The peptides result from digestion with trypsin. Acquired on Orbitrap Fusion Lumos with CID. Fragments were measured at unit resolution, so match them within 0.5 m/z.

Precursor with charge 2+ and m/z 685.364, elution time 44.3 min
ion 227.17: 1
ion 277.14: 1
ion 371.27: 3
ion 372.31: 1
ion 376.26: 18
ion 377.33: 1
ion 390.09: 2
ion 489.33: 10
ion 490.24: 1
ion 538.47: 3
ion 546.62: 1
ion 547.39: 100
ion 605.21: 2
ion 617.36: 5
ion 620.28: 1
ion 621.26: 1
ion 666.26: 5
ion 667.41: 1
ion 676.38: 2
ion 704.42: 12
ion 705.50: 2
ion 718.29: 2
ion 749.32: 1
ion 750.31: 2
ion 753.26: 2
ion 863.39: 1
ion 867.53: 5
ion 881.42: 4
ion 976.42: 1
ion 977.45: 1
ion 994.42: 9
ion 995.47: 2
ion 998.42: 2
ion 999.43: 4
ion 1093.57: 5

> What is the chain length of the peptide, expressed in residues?
Residues: 9.

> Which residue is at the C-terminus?
It is lysine (K).

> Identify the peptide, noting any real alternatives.
* FEPEYSQIK[TMT6plex] 99%

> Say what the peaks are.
{"y1+": 376.26, "y1+ isotope": 377.33, "y2+": 489.33, "y2+ isotope": 490.24, "y7-H2O++": 538.47, "y7++": 547.39, "y3+": 617.36, "b5+": 666.26, "b5+ isotope": 667.41, "precursor-H2O++": 676.38, "y4+": 704.42, "y4+ isotope": 705.50, "b6+": 753.26, "y5+": 867.53, "b7+": 881.42, "b8-H2O+": 976.42, "b8+": 994.42, "b8+ isotope": 995.47, "y7+": 1093.57}

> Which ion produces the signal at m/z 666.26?
The m/z 666.26 peak is b5+, meaning the first 5 residues (FEPEY), charge 1+.

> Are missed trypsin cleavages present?
None were missed.

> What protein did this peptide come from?
La-related protein 1 (LARP1, Q6PKG0), residues 695 to 703.